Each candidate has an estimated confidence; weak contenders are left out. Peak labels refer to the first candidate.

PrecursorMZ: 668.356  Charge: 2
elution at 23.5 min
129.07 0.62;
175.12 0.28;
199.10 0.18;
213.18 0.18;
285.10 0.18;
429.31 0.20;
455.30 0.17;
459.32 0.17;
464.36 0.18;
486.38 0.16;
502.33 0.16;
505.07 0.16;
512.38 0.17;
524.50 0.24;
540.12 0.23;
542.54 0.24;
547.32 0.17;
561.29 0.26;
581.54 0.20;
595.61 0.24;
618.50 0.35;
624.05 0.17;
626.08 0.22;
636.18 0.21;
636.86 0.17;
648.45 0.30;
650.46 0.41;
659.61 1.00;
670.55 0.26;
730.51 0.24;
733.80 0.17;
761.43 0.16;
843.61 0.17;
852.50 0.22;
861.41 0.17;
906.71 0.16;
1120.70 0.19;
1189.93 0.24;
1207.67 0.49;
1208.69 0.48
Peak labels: 175.12 = y1 +R, 547.32 = y4 +C(cam)IV, 648.45 = y5 +T, 761.43 = y6 +L, 1120.70 = y11, 1207.67 = y12 +S, 581.54 = b12^2, 595.61 = y12-18^2, 199.10 = b2-17, 670.55 = b8-18, 659.61 = precursor-18^2
What it could be:
#1 KSGSAGSLTC(cam)IVR, probability 99%
PTMs: carbamidomethylation on C10 | Molecular formula: C54H98N18O19S | Theoretical neutral mass: 1334.6976 Da | Matched intensity: 34% | Bonds covered: 6 of 12 | Species: Toxoplasma gondii | Measured neutral mass: 1334.697 Da | Residues the ladder does not order: G3-S7, C10-V12

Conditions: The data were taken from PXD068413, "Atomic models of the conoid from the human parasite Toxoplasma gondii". The specimen is from Toxoplasma gondii. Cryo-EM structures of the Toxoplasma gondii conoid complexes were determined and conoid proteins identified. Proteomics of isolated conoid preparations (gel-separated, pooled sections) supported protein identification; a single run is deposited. Digestion: trypsin. The spectra were recorded on Orbitrap Eclipse. Expect fragment mass errors of up to 0.5 m/z.